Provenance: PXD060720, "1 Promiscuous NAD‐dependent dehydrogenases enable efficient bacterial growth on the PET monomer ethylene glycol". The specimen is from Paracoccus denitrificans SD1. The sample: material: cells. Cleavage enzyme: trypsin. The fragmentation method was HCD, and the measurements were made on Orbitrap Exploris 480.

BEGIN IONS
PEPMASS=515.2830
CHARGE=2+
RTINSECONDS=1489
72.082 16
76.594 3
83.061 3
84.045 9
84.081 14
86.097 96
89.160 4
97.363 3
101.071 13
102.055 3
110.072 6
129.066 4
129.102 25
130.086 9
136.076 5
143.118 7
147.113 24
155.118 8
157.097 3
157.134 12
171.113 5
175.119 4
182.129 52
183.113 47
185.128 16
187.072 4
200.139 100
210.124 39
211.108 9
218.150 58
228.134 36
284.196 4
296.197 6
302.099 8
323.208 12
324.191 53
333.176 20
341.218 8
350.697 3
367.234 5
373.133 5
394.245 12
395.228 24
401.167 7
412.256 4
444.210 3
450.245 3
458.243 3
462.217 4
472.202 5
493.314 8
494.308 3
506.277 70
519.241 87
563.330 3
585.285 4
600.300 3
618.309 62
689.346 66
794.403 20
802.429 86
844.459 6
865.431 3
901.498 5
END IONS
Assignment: QVLAVGEDAK, almost certain, 99%
Mods: none; Theoretical neutral mass: 1028.5502 Da; Error: +1.2 ppm; Explained intensity: 85%; Cleavages seen: 9 of 9; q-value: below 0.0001; Protein match: Cell shape-determining protein MreB (mreB, A1B9A4); Location: 69-78; Precursor neutral mass: 1028.551 Da
Fragment ions: 147.113 = y1, 218.150 = y2, 333.176 = y3, 462.217 = y4, 519.241 = y5, 618.309 = y6, 689.346 = y7, 802.429 = y8, 901.498 = y9, 228.134 = b2, 341.218 = b3, 412.256 = b4, 129.102 = y1-H2O, 130.086 = y1-NH3, 444.210 = y4-H2O, 600.300 = y6-H2O, 210.124 = b2-H2O, 211.108 = b2-NH3, 323.208 = b3-H2O, 324.191 = b3-NH3, 394.245 = b4-H2O, 395.228 = b4-NH3, 493.314 = b5-H2O, 794.403 = b8-H2O, 101.071 = a1, 200.139 = a2, 506.277 = prec-H2O++, 143.118 = int AV-CO, 157.097 = int VG, 157.134 = int LA-CO, 171.113 = int AV, 185.128 = int LA, 187.072 = int GE, 284.196 = int VLA, 302.099 = int GED, 373.133 = int GEDA, 401.167 = int VGED, 72.082 = immonium V, 84.045 = immonium E-H2O, 84.081 = immonium K-NH3, 86.097 = immonium L/I, 102.055 = immonium E